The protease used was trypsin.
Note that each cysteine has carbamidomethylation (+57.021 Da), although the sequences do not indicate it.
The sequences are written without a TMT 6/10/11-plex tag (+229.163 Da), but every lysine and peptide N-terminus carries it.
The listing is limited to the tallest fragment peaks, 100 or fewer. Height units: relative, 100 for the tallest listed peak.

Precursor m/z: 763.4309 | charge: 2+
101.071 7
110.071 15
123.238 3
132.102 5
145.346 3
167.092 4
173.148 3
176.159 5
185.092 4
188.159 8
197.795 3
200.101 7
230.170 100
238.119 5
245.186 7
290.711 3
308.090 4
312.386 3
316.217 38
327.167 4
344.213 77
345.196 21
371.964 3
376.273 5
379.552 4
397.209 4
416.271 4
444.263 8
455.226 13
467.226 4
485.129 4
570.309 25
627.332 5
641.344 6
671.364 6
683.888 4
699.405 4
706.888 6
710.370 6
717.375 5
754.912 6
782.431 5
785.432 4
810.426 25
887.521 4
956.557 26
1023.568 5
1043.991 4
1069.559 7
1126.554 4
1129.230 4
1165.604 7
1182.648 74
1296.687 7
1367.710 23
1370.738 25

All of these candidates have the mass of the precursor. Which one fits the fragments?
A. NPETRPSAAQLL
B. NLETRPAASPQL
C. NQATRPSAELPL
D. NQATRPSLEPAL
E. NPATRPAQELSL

A, NPETRPSAAQLL.

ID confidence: 0.99
Identified fragments: 132.102 y1 | 245.186 y2 | 699.405 y7 | 956.557 y9 | 1182.648 y11 | 344.213 b1 | 570.309 b3 | 671.364 b4 | 641.344 b10²⁺ | 810.426 b5-NH3 | 316.217 a1 | 754.912 prec-NH3²⁺ | 185.092 PS internal | 200.101 AQ internal | 327.167 PSAA internal | 455.226 PSAAQ internal | 101.071 imm. Q | 230.170 cleaved tag